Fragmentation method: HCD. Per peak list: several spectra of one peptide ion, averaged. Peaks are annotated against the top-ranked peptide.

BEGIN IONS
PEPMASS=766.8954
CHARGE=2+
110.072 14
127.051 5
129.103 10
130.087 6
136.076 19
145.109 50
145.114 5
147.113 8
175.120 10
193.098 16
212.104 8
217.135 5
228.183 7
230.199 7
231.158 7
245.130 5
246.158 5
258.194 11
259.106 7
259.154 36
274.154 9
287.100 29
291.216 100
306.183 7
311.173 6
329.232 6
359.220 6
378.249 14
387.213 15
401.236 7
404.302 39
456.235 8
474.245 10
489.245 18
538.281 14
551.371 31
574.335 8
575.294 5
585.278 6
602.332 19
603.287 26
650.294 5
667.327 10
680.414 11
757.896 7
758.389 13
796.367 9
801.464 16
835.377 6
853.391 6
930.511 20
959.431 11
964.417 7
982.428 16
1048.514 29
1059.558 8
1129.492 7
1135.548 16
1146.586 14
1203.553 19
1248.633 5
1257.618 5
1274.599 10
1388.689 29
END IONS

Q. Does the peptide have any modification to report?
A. Yes; an iTRAQ 4-plex tag on the N-terminus and an iTRAQ 4-plex tag on K10.

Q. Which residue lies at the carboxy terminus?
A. K, that is, lysine.

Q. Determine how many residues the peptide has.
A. It has 10 residues.

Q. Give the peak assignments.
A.
| m/z | ion |
|---|---|
| 291.22 | y1 +K[iTRAQ4plex] |
| 404.30 | y2 +L |
| 551.37 | y3 +F |
| 680.41 | y4 +E |
| 930.51 | y6 +YS |
| 1059.56 | y7 +E |
| 1146.59 | y8 +S |
| 259.15 | b1 +[iTRAQ4plex]-N |
| 387.21 | b2 +Q |
| 474.25 | b3 +S |
| 603.29 | b4 +E |
| 853.39 | b6 +YS |
| 982.43 | b7 +E |
| 1129.49 | b8 +F |
| 1257.62 | y9-NH3 |
| 456.24 | b3-H2O |
| 585.28 | b4-H2O |
| 835.38 | b6-H2O |
| 964.42 | b7-H2O |
| 231.16 | a1 |
| 359.22 | a2 |
| 575.29 | a4 |
| 757.90 | p-H2O++ |
| 758.39 | p-NH3++ |
| 136.08 | imm(Y) |
| 145.11 | cleaved tag |

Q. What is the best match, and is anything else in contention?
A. [iTRAQ4plex]-NQSEYSEFLK[iTRAQ4plex] (99%)

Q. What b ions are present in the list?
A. b1, b2, b3, b4, b6, b7 and b8.

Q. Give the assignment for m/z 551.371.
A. For m/z 551.371, the assignment is y3: the last 3 residues (FLK), charge 1+.